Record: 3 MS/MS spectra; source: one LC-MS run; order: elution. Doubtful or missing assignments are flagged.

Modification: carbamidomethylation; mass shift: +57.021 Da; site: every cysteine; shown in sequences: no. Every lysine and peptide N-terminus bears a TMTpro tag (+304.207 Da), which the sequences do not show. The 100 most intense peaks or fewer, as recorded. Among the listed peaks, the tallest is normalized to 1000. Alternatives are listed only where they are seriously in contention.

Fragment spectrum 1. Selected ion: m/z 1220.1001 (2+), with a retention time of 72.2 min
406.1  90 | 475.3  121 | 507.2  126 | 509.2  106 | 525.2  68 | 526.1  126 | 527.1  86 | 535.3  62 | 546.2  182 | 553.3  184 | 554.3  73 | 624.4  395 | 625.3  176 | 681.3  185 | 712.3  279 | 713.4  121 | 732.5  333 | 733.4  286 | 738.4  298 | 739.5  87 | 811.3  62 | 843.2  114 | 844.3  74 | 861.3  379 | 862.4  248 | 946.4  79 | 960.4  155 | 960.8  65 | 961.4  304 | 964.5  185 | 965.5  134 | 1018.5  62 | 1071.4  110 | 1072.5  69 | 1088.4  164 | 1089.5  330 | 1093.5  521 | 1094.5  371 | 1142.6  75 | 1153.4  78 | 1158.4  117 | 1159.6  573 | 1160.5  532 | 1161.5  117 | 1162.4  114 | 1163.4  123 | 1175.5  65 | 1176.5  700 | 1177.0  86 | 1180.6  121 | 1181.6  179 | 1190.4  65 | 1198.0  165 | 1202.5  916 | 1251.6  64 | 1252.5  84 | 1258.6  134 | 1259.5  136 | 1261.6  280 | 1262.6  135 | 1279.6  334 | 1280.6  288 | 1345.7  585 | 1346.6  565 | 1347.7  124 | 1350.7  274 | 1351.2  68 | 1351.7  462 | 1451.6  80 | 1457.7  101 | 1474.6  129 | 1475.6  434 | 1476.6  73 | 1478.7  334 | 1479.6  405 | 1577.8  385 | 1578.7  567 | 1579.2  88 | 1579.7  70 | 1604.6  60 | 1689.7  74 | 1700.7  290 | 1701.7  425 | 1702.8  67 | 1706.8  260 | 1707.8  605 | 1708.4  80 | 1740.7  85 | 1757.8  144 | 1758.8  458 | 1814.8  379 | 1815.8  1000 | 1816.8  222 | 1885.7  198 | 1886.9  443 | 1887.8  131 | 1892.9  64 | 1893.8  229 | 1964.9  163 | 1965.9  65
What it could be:
1. TFAGGPEESVAQVEWAQDGR with an M+1 precursor, almost certain, 99%
Explained peaks: y4 at 475.3, y5 at 546.2, y6 at 732.5, y7 at 861.3, y8 at 960.4, y9 at 1088.4, y10 at 1159.6, y11 at 1258.6, y12 at 1345.7, y13 at 1474.6, y15 at 1700.7, y16 at 1757.8, y17 at 1814.8, y18 at 1885.7, b1 at 406.1, b2 at 553.3, b3 at 624.4, b4 at 681.3, b5 at 738.4, b7 at 964.5, b8 at 1093.5, b9 at 1180.6, b10 at 1279.6, b11 at 1350.7, b12 at 1478.7, b13 at 1577.8, b14 at 1706.8, b15 at 1892.9, y9-17 at 1071.4, y10-17 at 1142.6, y13-17 at 1457.7, y16-17 at 1740.7, b2-18 at 535.3, b7-18 at 946.4, b10-18 at 1261.6, b14-17 at 1689.7, a2 at 525.2, a10 at 1251.6, b2 iso1 at 554.3, b3 iso1 at 625.3, b5 iso1 at 739.5, y7 iso1 at 862.4, b7 iso1 at 965.5, y9-17 iso1 at 1072.5, b8 iso1 at 1094.5, y10 iso1 at 1160.5, b10-18 iso1 at 1262.6, b10 iso1 at 1280.6, y12 iso1 at 1346.6

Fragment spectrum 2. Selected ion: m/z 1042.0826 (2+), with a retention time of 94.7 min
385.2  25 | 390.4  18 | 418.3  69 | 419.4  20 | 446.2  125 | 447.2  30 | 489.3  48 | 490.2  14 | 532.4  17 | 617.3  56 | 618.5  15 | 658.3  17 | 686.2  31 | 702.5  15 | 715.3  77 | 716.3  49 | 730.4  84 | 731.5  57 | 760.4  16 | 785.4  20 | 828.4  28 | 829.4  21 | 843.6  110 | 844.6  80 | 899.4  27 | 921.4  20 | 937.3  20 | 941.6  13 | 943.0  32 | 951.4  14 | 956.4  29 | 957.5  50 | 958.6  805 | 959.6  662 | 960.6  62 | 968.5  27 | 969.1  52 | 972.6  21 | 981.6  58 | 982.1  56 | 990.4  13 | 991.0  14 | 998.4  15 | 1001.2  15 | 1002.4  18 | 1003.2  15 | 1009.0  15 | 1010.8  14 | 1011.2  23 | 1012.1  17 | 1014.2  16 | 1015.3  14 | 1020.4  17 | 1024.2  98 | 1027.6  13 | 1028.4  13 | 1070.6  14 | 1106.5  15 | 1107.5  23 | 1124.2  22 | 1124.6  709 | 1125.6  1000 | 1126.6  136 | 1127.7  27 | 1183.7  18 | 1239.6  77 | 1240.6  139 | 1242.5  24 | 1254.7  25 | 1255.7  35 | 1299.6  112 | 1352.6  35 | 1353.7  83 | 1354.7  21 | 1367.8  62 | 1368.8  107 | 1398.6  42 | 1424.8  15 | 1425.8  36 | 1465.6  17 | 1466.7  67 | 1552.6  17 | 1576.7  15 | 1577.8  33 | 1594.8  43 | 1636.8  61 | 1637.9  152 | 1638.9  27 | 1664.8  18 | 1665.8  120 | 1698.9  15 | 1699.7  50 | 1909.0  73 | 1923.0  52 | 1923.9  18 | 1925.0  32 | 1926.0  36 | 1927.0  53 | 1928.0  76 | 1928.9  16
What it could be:
1. LAQLLDPAGAIGPDGVDR with an M+1 precursor, almost certain, 98%
Explained peaks: y4 at 446.2, y6 at 658.3, y7 at 715.3, y8 at 828.4, y9 at 899.4, y10 at 956.4, y12 at 1124.6, y13 at 1239.6, y14 at 1352.6, b1 at 418.3, b2 at 489.3, b3 at 617.3, b4 at 730.4, b5 at 843.6, b6 at 958.6, b9 at 1183.7, b10 at 1254.7, b11 at 1367.8, b12 at 1424.8, b14 at 1636.8, y12-17 at 1107.5, b6-17 at 941.6, a15 at 1665.8, b1 iso1 at 419.4, y4 iso1 at 447.2, b2 iso1 at 490.2, b3 iso1 at 618.5

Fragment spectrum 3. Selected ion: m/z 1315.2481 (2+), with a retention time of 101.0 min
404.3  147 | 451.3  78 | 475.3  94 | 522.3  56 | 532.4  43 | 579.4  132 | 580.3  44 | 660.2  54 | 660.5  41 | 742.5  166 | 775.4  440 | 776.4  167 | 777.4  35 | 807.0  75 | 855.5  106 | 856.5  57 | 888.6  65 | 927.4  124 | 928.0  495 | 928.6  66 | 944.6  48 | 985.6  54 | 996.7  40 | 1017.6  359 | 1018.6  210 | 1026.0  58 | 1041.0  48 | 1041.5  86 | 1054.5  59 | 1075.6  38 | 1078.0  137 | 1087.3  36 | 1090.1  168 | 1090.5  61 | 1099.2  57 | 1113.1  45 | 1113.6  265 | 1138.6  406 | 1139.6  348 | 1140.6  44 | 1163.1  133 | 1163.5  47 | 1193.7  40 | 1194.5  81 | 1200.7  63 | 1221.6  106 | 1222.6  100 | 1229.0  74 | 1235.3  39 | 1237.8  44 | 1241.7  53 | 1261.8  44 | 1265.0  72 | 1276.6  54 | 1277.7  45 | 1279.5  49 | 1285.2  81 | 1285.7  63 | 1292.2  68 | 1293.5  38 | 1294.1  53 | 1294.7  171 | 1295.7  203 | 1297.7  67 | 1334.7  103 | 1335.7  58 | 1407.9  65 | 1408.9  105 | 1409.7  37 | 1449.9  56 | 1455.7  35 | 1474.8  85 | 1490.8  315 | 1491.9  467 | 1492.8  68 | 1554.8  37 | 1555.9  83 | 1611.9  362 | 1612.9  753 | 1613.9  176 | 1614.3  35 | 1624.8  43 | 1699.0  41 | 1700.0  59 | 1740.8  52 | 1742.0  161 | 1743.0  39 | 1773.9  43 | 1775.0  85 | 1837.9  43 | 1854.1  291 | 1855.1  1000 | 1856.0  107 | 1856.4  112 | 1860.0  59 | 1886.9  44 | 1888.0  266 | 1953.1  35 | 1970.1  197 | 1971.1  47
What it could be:
1. VAGQDLEGFLRPWLYGAK with an M+1 precursor, more likely than not, 80%
2. VAGQ(deam)DLEGFLRPWLYGAK, less likely, 20%
Explained peaks for the leading candidate: y1 at 451.3, y2 at 522.3, y3 at 579.4, y4 at 742.5, y5 at 855.5, y6 at 1041.5, y7 at 1138.6, y8 at 1294.7, y9 at 1407.9, y11 at 1611.9, y13 at 1854.1, y13^2 at 927.4, y16^2 at 1078.0, y17^2 at 1113.1, b1 at 404.3, b2 at 475.3, b3 at 532.4, b4 at 660.5, b5 at 775.4, b6 at 888.6, b7 at 1017.6, b9 at 1221.6, b10 at 1334.7, b11 at 1490.8, b13 at 1773.9, b14 at 1886.9, a9 at 1193.7, y3 iso1 at 580.3, b5 iso1 at 776.4, y5 iso1 at 856.5, b7 iso1 at 1018.6, y7 iso1 at 1139.6, b9 iso1 at 1222.6, b10 iso1 at 1335.7

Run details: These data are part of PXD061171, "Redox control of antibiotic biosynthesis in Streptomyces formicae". Sample organism: Streptomyces formicae. Experimental condition: material: whole-cell biomass; medium: SFM agar; time: 5 days growth. The peptides come from proteins digested with trypsin. Acquired on Orbitrap Eclipse with CID. Fragment masses are of low resolution, good to about 0.5 m/z.